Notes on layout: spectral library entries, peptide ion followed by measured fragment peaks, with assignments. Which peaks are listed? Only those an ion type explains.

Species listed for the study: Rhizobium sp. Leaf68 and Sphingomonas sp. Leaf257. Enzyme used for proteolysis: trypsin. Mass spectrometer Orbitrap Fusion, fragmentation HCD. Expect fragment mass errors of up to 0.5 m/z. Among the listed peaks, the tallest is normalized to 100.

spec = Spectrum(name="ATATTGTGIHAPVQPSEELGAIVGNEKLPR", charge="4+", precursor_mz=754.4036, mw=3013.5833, mz=[145.08, 155.08, 173.10, 226.14, 272.18, 327.17, 345.26, 385.26, 407.40, 428.21, 513.41, 514.32, 570.58, 577.53, 634.15, 642.54, 678.44, 698.63, 702.58, 748.04, 750.20, 756.44, 763.05, 806.38, 810.41, 813.52, 814.51, 846.10, 855.20, 857.52, 891.14, 912.57, 913.50, 919.07, 924.90, 948.57, 964.55, 1017.34, 1025.65, 1026.58, 1052.84, 1096.69, 1153.70], intensity=[39, 31, 42, 30, 18, 7, 7, 9, 10, 9, 17, 6, 37, 21, 16, 5, 14, 11, 12, 16, 13, 10, 12, 6, 8, 42, 16, 10, 100, 54, 48, 40, 17, 17, 51, 62, 5, 56, 12, 8, 21, 5, 7], annotation=["a2", "b2-H2O", "b2", "b3-H2O", "y2", "b4-H2O", "b4", "y3", "y7++", "b5-H2O", "y4", "y4 13C", "y16+++", "y11++", "y12++", "y5", "y19+++", "y13++", "b15++", "y21+++", "parent-H2O++++", "y6", "y14++", "y15++", "b17++", "y7", "y7 13C", "y16-H2O++", "y16++", "y25+++", "y26+++", "y8", "y8 13C", "y17++", "y27+++", "y28+++", "b11-H2O", "y19++", "y9", "y9 13C", "y20++", "y10", "y11"])
Confidence: 99%

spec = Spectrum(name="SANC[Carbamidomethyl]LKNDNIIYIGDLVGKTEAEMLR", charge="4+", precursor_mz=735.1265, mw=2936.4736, mz=[136.09, 159.14, 175.15, 288.24, 419.10, 509.12, 517.68, 530.23, 546.22, 548.34, 565.87, 567.14, 619.35, 624.09, 681.59, 710.07, 748.41, 766.64, 848.17, 904.85, 927.45, 977.60, 1017.38, 1018.44, 1034.54, 1035.58, 1130.56, 1133.62], intensity=[12, 5, 6, 2, 3, 21, 10, 4, 5, 6, 31, 10, 9, 16, 11, 69, 7, 67, 100, 49, 8, 5, 19, 11, 36, 16, 2, 4], annotation=["Y immonium", "b2", "y1", "y2", "y3", "b9++", "y9++", "y4-H2O", "b5", "y4", "b10++ or y15+++", "y10++", "y5", "y11++", "y12++", "y13++", "y6", "y14++", "y15++", "y16++", "y24+++", "y8", "b9", "b9 13C", "y9", "y9 13C", "b10", "y10"])
Confidence: 99%

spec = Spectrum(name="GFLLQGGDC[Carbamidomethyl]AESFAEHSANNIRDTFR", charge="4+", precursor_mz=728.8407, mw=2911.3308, mz=[120.05, 177.05, 205.10, 318.14, 423.29, 424.19, 431.26, 589.25, 597.63, 666.03, 709.29, 747.69, 766.24, 785.71, 839.64, 883.17, 947.71, 983.22], intensity=[18, 25, 53, 72, 19, 5, 15, 19, 30, 45, 33, 18, 71, 81, 37, 100, 55, 44], annotation=["F immonium", "a2", "b2", "b3", "y3", "y3 13C", "b4", "y15+++", "y10++", "y11++", "y18+++", "y19+++", "y13++", "y21+++", "y14++", "y15++", "y16++", "y17++"])
Confidence: 99%

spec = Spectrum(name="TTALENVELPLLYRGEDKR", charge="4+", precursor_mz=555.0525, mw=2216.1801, mz=[157.09, 175.06, 185.08, 203.13, 256.18, 274.05, 303.20, 387.29, 416.36, 516.38, 518.82, 575.45, 612.28, 623.90, 630.34, 680.61, 729.48, 744.99, 851.56, 858.61], intensity=[14, 36, 17, 7, 6, 11, 100, 9, 51, 11, 10, 18, 12, 82, 11, 27, 16, 52, 7, 5], annotation=["y1-H2O", "y1", "b2-H2O", "b2", "b3-H2O", "b3", "y2", "b4", "y10+++", "b5", "y8++", "y9++", "b6-H2O", "y10++", "b6", "y11++", "b7 or b13++", "y12++", "y14++", "b8"])
Confidence: 99%

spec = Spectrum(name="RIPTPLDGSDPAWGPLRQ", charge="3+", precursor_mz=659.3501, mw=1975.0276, mz=[130.07, 147.14, 159.07, 257.27, 270.16, 303.23, 378.71, 462.93, 468.32, 513.39, 514.34, 553.29, 570.30, 571.32, 678.41, 704.35, 756.45, 757.49, 793.46, 827.43, 850.49, 907.53, 924.58, 937.56, 1052.60], intensity=[8, 7, 44, 13, 10, 6, 9, 41, 34, 42, 13, 5, 100, 39, 12, 9, 56, 32, 14, 13, 5, 9, 23, 5, 25], annotation=["y1-NH3", "y1", "W immonium", "y4++", "b2", "y2", "y6++", "y8++", "b4", "y4", "y4 13C", "y5-NH3", "y5", "y5 13C", "b6", "b13++", "y6", "y6 13C", "b7", "y7", "b8", "y8-NH3", "y8", "b9", "b10"])
Confidence: 99%